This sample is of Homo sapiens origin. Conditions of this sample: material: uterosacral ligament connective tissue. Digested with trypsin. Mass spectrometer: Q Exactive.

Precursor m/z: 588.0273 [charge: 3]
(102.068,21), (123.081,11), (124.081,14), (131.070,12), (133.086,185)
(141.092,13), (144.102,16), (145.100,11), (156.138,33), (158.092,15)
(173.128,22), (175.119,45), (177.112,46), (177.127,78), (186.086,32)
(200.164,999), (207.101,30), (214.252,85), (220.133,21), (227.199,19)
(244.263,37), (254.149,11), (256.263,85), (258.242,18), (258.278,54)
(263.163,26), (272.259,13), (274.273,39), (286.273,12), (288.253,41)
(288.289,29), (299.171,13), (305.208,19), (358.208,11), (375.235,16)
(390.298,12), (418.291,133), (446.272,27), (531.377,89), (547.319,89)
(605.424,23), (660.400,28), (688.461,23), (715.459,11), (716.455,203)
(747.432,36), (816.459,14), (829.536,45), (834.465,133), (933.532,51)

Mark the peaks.
175.119  y1
375.235  y3
446.272  y4
547.319  y5
660.400  y6
747.432  y7
834.465  y8
933.532  y9
418.291  b1
531.377  b2
716.455  b4
829.536  b5
158.092  y1-NH3
358.208  y3-NH3
816.459  y8-H2O
390.298  a1
688.461  a4
299.171  int(IGQ)

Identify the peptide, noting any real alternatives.
1. [iTRAQ8plex]-LIGQIVSSITASLR (99%)

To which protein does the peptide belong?
Tubulin alpha-1A chain (TUBA1A, Q71U36), residues 230 to 243 (other genes whose proteins hold it: 2).

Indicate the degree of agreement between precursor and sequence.
A theoretical m/z of 588.0295 puts the error at -3.8 ppm.

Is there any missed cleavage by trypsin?
No, none.